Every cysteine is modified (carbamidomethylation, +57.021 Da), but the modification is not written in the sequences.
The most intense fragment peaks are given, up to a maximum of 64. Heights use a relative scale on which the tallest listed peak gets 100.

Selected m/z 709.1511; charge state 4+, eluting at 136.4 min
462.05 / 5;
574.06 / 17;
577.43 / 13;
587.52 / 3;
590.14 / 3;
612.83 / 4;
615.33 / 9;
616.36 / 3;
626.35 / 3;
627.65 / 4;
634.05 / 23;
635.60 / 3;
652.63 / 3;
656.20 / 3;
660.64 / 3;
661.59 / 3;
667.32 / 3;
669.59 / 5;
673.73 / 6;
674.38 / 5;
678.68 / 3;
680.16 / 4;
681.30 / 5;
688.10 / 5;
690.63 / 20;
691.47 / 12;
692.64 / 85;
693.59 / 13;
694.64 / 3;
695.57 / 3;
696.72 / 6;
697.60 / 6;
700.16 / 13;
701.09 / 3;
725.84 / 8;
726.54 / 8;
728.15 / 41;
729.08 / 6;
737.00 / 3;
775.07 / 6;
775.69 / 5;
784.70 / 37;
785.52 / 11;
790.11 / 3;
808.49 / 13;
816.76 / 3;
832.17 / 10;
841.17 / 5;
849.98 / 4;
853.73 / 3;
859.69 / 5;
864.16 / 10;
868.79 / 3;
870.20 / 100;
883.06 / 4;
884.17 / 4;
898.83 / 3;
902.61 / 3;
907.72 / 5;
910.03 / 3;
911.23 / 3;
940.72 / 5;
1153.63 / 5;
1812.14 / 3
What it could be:
- IINAVDVANKDLLAPITGITSVPSFHK (98%)
Mass error: +0.1 ppm | Explained intensity: 63% | Bond coverage: 12 of 26 | Observed mass: 2832.575 Da | Order not fixed by the main ion series: N3-A4, V5-D6, V7-K10, P15-I16, T17-G18, T20-V22, P23-K27
What each peak is:
577.43  b11^2+
587.52  y11^2+
615.33  y5
616.36  y5 iso1
626.35  b6
634.05  b12^2+
690.63  b13^2+
692.64  y13^2+
725.84  b14^2+
728.15  y14^2+
784.70  y15^2+
808.49  y23^3+
832.17  y16-H2O^2+ or y24^3+
841.17  y16^2+
864.16  y25-H2O^3+ or y25-NH3^3+
870.20  y25^3+
898.83  y17^2+
902.61  y8
910.03  b18^2+
1153.63  b11

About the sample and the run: Sample from Magallana gigas. Conditions of this sample: material: gill mitochondria; extract: phosphoprotein-enriched mitochondrial proteins. The digestion used trypsin. Fragment ions were generated by CID. Fragment tolerance: 0.5 m/z.